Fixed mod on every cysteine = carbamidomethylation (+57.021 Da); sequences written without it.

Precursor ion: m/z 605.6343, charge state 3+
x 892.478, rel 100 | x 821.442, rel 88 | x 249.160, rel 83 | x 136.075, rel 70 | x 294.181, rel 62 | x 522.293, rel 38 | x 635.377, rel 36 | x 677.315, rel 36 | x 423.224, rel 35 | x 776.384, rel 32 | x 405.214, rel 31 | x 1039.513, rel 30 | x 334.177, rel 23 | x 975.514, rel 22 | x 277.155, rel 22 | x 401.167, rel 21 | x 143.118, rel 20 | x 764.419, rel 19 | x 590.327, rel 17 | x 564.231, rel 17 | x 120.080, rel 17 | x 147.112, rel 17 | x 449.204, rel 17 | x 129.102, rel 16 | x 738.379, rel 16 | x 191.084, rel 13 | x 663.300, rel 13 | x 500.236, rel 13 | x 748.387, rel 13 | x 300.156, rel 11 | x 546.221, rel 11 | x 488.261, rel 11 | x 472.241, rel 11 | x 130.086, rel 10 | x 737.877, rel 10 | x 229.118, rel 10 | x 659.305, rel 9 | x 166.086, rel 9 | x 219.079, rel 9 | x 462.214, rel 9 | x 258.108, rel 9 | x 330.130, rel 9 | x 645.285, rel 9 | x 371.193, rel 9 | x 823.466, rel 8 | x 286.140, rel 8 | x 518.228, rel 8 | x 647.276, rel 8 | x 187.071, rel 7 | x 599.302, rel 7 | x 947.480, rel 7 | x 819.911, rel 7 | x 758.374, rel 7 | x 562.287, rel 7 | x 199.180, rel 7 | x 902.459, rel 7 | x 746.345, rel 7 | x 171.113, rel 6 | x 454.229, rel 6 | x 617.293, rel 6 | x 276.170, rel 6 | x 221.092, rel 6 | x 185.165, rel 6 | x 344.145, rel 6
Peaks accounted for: 147.112 = y1, 294.181 = y2, 423.224 = y3, 522.293 = y4, 635.377 = y5, 764.419 = y6, 821.442 = y7, 892.478 = y8, 1039.513 = y9, 277.155 = b2, 334.177 = b3, 562.287 = b5, 677.315 = b6, 776.384 = b7, 129.102 = y1-18, 130.086 = y1-17, 276.170 = y2-18, 405.214 = y3-18, 975.514 = y9-64, 659.305 = b6-18, 758.374 = b7-18, 249.160 = a2, 748.387 = a7, 143.118 = int GL-28, 171.113 = int GL, 187.071 = int GE, 191.084 = int M[Oxidation]A-28, 219.079 = int M[Oxidation]A, 221.092 = int YG, 229.118 = int LD, 258.108 = int AGE, 286.140 = int GLD, 300.156 = int GEL, 330.130 = int DDV, 344.145 = int LDD, 371.193 = int AGEL, 401.167 = int GLDD, 449.204 = int YGLD, 120.080 = imm F, 136.075 = imm Y
Best match: IYGLDDVM[Oxidation]AGELVEFK (0.99)
Monoisotopic mass: 1813.8808 Da; Precursor error: +0.1 ppm; Matched intensity: 81%; Cleavages seen: 13 of 15; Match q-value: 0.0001; Order not fixed by the main ion series: I1-Y2, L4-D5

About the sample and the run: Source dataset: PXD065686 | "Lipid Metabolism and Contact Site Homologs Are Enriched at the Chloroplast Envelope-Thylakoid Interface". The biological material was derived from Lathyrus oleraceus. Conditions of this sample: material: chloroplast membrane fraction; extract: sucrose gradient membrane fraction, in-gel tryptic digest. The peptides come from proteins digested with trypsin. Measurements were performed with Orbitrap Eclipse as the instrument.